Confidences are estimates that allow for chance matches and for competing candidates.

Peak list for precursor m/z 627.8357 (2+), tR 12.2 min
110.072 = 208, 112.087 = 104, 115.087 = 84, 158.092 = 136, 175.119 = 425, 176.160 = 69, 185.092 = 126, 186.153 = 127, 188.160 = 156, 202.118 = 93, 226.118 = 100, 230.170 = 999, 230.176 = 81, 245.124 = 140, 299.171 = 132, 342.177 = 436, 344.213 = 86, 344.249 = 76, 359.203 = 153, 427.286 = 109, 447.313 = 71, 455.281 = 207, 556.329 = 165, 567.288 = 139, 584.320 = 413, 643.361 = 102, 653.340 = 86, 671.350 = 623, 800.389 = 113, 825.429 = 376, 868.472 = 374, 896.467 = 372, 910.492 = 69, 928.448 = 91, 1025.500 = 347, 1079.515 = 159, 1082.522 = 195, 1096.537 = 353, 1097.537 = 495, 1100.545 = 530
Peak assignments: imm(R-NH3) 112.087; y(1)-NH3 158.092; y(1) 175.119; int SP 185.092; int PGA 226.118; cleaved tag 230.170; y(2)-NH3 245.124; y(3)-NH3 342.177; y(3) 359.203; a(2) 427.286; b(2) 455.281; a(3) 556.329; b(3) 584.320; a(4) 643.361; b(4)-H2O 653.340; b(4) 671.350; y(8) 800.389; b(6) 825.429; a(7) 868.472; b(7) 896.467; y(9) 928.448
ID: [+229.1629]-PQESPGAPSR
Chance of being right: 99%
Alternatives: none close
Mods: a TMT 6/10/11-plex tag on the N-terminus
Molecular formula: C50[13C]4H88N15[15N]O18
Theoretical neutral mass: 1253.6567 Da
Precursor mass error: +0.1 ppm
Share of listed intensity explained: 62%
Bond coverage: 7 of 9
Protein: Protein FAM162A (FAM162A, Q96A26)
Location: 44-53
Order taken from the database: P5-G6, P8-S9

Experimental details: The sample material stems from Homo sapiens. Recorded for this sample: run type: fraction series; material: cells; fraction: 2. The digest was prepared with trypsin. Run on Q Exactive HF, fragmented with HCD.